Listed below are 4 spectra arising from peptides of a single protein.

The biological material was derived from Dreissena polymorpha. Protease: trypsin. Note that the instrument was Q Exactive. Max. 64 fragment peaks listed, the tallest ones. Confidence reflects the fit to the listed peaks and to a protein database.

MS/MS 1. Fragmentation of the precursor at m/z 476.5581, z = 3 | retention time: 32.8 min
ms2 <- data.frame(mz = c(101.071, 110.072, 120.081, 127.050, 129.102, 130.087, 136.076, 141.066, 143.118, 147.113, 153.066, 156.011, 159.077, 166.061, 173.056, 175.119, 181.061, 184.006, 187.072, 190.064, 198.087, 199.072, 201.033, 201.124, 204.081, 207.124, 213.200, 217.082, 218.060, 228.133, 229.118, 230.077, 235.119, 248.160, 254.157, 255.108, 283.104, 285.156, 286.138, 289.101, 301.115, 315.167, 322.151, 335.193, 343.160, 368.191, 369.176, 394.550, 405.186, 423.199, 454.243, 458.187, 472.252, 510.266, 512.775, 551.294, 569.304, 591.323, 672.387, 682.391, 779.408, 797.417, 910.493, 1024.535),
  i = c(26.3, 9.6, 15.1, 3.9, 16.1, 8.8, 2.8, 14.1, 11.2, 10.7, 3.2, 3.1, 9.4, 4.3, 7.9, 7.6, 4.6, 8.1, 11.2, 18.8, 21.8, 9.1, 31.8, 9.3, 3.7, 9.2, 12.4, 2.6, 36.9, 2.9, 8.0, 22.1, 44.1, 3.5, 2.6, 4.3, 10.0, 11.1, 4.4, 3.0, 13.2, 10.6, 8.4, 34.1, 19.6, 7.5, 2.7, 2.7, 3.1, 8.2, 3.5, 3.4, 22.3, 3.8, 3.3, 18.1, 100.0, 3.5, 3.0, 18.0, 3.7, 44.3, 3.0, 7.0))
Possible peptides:
1. GC[Carbamidomethyl]ADGGIDIPHSTK: 0.99
What each peak is: y1 = 147.113, y2 = 248.160, y3 = 335.193, y4 = 472.252, y5 = 569.304, y5++ = 285.156, y6 = 682.391, y7 = 797.417, y8 = 910.493, y10 = 1024.535, y10++ = 512.775, b2 = 218.060, y1-H2O = 129.102, y1-NH3 = 130.087, y4-H2O = 454.243, y5-H2O = 551.294, y7-H2O = 779.408, a2 = 190.064, internal-AD-CO = 159.077, internal-DG = 173.056, internal-AD = 187.072, internal-ID-CO = 201.124, internal-PH-CO = 207.124, internal-GGI = 228.133, internal-ID = 229.118, internal-DGG = 230.077, internal-PH = 235.119, internal-GID = 286.138, internal-ADGG = 301.115, internal-PHS = 322.151, internal-DGGI = 343.160, internal-PHST = 423.199, imm H = 110.072

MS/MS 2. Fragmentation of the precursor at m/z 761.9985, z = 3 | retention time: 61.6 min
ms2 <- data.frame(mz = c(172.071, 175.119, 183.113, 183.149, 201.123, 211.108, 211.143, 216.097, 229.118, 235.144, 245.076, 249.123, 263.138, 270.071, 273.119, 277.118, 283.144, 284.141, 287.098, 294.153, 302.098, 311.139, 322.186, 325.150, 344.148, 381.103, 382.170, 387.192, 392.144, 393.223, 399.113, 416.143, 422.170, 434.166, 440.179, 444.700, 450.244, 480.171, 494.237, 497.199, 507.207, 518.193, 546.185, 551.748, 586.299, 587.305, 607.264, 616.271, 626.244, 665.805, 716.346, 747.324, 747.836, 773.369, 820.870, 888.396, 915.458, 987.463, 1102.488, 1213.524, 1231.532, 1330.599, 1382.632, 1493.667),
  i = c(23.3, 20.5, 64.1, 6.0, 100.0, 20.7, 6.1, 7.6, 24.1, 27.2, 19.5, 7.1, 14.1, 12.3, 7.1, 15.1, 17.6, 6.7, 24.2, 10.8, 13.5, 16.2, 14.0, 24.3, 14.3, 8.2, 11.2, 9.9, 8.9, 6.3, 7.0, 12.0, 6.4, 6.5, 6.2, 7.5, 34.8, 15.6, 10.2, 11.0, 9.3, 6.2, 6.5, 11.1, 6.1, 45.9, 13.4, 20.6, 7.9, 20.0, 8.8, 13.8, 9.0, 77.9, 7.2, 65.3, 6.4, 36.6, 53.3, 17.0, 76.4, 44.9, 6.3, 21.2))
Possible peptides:
1. EVNGDEFYVEDVDGEHGAFR: 0.99
What each peak is: y1 = 175.119, y2 = 322.186, y3 = 393.223, y4 = 450.244, y5 = 587.305, y5++ = 294.153, y6 = 716.346, y7 = 773.369, y7++ = 387.192, y8 = 888.396, y8++ = 444.700, y9 = 987.463, y9++ = 494.237, y10 = 1102.488, y10++ = 551.748, y11 = 1231.532, y11++ = 616.271, y12 = 1330.599, y12++ = 665.805, y13 = 1493.667, y14++ = 820.870, b2 = 229.118, y11-H2O = 1213.524, y11-H2O++ = 607.264, b2-H2O = 211.108, b3-H2O = 325.150, b4-H2O = 382.170, b5-H2O = 497.199, b6-H2O = 626.244, a2 = 201.123, internal-NG = 172.071, internal-YV-CO = 235.144, internal-DE = 245.076, internal-EF-CO = 249.123, internal-YV = 263.138, internal-EF = 277.118, internal-FY-CO = 283.144, internal-NGD = 287.098, internal-GDE = 302.098, internal-FY = 311.139, internal-DEF = 392.144, internal-NGDE = 416.143, internal-EFY-H2O = 422.170, internal-EFY = 440.179, internal-YVED = 507.207

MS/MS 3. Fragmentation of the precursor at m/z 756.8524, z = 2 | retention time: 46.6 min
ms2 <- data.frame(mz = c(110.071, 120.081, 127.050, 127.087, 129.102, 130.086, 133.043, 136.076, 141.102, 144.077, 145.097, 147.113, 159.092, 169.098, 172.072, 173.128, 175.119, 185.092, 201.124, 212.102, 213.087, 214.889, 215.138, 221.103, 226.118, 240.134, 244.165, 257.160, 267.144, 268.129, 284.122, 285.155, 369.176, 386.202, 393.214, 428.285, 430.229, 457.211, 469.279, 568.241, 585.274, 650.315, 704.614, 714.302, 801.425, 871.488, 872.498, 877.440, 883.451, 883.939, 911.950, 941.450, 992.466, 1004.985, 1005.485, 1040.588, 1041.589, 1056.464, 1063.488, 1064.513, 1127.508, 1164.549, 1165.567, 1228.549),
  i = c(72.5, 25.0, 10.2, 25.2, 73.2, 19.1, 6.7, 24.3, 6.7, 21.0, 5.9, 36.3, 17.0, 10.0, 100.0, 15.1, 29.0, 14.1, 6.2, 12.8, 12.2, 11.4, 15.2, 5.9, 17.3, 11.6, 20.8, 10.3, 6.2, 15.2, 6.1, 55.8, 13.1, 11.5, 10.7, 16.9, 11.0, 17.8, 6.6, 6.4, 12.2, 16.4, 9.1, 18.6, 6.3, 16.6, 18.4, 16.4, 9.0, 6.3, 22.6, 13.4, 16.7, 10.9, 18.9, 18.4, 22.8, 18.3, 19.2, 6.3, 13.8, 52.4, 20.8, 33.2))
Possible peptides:
1. NGITADNLEQM[Oxidation]YK: 0.99
What each peak is: y1 = 147.113, y3 = 457.211, y4 = 585.274, y8 = 1056.464, y9 = 1127.508, y10 = 1228.549, b2 = 172.072, b3 = 285.155, b4 = 386.202, y1-H2O = 129.102, y1-NH3 = 130.086, y3-CH4SO = 393.214, y4-NH3 = 568.241, y5-CH4SO = 650.315, y7-CH4SO = 877.440, y8-CH4SO = 992.466, y10-CH4SO = 1164.549, b3-H2O = 267.144, b3-NH3 = 268.129, b4-NH3 = 369.176, a2 = 144.077, a3 = 257.160, imm Y = 136.076

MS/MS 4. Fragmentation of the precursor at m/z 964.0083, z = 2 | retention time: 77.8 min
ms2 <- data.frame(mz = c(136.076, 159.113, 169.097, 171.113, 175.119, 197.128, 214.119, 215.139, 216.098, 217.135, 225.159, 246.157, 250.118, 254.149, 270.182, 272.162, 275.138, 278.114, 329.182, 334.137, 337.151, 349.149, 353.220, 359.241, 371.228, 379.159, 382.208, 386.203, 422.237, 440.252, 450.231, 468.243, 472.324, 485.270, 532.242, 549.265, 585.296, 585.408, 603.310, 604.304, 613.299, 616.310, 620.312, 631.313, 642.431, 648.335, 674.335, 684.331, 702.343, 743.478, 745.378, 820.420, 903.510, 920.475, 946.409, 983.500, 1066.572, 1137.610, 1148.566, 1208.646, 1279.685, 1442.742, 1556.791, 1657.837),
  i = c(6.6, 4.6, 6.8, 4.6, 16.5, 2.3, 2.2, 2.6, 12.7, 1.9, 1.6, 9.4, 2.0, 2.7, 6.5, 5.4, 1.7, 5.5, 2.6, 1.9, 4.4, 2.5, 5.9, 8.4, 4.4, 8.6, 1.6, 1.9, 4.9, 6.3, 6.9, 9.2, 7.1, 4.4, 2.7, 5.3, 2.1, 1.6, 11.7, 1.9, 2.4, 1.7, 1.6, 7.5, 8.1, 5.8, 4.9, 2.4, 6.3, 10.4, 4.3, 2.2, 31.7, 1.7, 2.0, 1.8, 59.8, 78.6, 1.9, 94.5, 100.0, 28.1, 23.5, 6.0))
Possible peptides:
1. VGLTNYAAAYC[Carbamidomethyl]TGLLIAR: 0.99
What each peak is: y1 = 175.119, y2 = 246.157, y3 = 359.241, y4 = 472.324, y5 = 585.408, y6 = 642.431, y7 = 743.478, y8 = 903.510, y9 = 1066.572, y10 = 1137.610, y11 = 1208.646, y12 = 1279.685, y13 = 1442.742, y14 = 1556.791, y15 = 1657.837, b3 = 270.182, b4 = 371.228, b5 = 485.270, b6 = 648.335, y15-H2O++ = 820.420, b4-H2O = 353.220, b5-NH3 = 468.243, b6-NH3 = 631.313, b7-NH3 = 702.343, internal-GL = 171.113, internal-LT-H2O = 197.128, internal-AAA = 214.119, internal-LT = 215.139, internal-TN = 216.098, internal-NY-CO = 250.118, internal-GLT-H2O = 254.149, internal-GLT = 272.162, internal-NY = 278.114, internal-LTN = 329.182, internal-NYA = 349.149, internal-TNY = 379.159, internal-GLTN = 386.203, imm Y = 136.076

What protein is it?
Large ribosomal subunit protein uL18 (DPMN_151457, A0A9D4J6Z2).

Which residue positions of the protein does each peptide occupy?
VGLTNYAAAYCTGLLIAR (90-107), EVNGDEFYVEDVDGEHGAFR (124-143), GCADGGIDIPHSTK (165-178), NGITADNLEQMYK (229-241).

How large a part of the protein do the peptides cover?
22% (65 of 299 residues).